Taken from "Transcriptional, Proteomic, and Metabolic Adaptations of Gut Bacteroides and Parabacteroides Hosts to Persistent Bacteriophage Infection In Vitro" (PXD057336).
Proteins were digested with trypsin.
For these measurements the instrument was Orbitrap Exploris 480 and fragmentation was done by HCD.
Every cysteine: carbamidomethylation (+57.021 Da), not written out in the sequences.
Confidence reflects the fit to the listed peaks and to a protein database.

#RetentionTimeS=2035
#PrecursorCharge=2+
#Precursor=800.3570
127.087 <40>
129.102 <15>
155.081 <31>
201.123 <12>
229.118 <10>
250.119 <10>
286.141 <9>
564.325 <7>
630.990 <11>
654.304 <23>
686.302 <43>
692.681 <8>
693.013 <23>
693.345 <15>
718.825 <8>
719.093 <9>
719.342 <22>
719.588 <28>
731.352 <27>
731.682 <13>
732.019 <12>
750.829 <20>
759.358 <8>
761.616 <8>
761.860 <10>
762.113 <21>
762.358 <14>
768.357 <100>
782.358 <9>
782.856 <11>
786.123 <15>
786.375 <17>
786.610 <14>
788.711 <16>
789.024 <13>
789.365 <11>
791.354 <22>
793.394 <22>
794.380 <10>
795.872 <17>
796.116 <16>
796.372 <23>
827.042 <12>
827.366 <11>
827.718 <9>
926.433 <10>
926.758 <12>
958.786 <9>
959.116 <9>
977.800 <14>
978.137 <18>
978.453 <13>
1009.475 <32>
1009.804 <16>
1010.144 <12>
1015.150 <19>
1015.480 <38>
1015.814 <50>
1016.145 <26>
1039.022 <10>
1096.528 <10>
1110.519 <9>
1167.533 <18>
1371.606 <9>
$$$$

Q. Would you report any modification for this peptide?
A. Yes. To be listed: oxidation on M4.

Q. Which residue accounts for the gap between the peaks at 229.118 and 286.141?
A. The step is 57.023; glycine (G) has residue mass 57.021 and matches it.

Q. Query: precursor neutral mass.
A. 1598.699 Da, from (m/z − 1.00728) × 2.

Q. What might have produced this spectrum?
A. {"VEGM[Oxidation]GTSEGGDRFNK": "99%"}

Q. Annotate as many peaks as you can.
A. y4 564.325, y7 +GGD 793.394, y9 +SE 1009.475, y10 +T 1110.519, y11 +G 1167.533, y13 +GM[Oxidation] 1371.606, y13^2 686.302, y14^2 +E 750.829, b2 +VE 229.118, b3 +G 286.141, y1-H2O 129.102, y6-NH3 719.342, y13-CH4SO^2 654.304, y14-CH4SO^2 718.825, a2 201.123, precursor-CH4SO^2 768.357, precursor-H2O^2 791.354

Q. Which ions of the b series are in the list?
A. b2 and b3.

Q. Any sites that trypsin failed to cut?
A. 1; cleavage was missed after R12.

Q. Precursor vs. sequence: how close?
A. The computed m/z is 800.3570; the error is therefore 0.0 ppm.